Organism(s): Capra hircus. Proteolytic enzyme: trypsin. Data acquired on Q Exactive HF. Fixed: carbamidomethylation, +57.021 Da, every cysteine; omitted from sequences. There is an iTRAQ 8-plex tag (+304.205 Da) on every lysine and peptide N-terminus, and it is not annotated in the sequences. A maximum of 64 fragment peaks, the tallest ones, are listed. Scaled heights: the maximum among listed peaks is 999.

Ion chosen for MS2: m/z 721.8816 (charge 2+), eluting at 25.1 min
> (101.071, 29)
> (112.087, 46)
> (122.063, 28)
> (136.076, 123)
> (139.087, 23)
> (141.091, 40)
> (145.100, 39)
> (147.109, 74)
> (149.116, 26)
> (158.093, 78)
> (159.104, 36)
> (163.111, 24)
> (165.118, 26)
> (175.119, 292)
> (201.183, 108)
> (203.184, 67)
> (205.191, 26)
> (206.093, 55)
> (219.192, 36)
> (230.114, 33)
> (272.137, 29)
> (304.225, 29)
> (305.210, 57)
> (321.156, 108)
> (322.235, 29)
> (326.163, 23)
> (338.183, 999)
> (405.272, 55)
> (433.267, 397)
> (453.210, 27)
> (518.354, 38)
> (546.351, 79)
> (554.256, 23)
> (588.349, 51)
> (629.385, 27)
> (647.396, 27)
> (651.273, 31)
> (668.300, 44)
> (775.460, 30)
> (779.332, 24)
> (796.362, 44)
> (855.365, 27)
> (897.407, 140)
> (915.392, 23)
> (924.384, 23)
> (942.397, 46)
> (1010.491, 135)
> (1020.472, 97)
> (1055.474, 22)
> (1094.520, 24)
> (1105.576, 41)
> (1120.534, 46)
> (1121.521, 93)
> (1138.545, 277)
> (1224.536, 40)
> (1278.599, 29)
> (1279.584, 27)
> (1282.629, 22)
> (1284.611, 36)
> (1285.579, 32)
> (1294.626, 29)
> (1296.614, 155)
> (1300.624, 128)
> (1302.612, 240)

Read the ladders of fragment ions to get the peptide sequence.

The 2+ precursor ion, m/z 721.8816, has neutral mass 1441.749 Da.

The y ions, taken from the C-terminus, build up from water plus a proton (19.018):
y1 175.119: +156.101 = R
y2 338.183: +163.064 = Y
y3 453.210: +115.027 = D
y4 554.256: +101.046 = T
y5 668.300: +114.044 = N
y6 796.362: +128.062 = Q
y7 897.407: +101.045 = T
y8 1010.491: +113.084 = L/I
From the last y ion up to MH+: 432.26 = Q with the terminal +304.21

Reading from the N-terminal end, the b series starts at a proton (1.007):
b1 433.267: +432.260 = Q with the terminal +304.21
b2 546.351: +113.084 = L/I
b4 775.460: +229.109 = perhaps Q + T (order unknown)
b 1105.576: +330.116 = unidentified residues
Last b -> MH+ - H2O (whole peptide): 319.17 = perhaps R + Y (order unknown)

The match is the peptide QITQNTDYR. Its calculated mass is 1441.747 Da. These steps cannot tell L from I.

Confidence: high
Assigned peaks: imm Q 101.07, imm R-NH3 112.09, imm Y 136.08, y1-NH3 158.09, y1 175.12, int TQ 230.11, intact tag 305.21, y2-NH3 321.16, y2 338.18, a1 405.27, b1 433.27, y3 453.21, a2 518.35, b2 546.35, y4 554.26, b3-H2O 629.39, y5-NH3 651.27, y5 668.30, b4 775.46, y6-NH3 779.33, y6 796.36, y7 897.41, y8 1010.49, b7 1105.58
Another precursor seems to contribute: CCTESLVNR, charge 2, m/z 721.85; its peaks: y5 588.35, b4 855.37, b5 942.40, b6 1055.47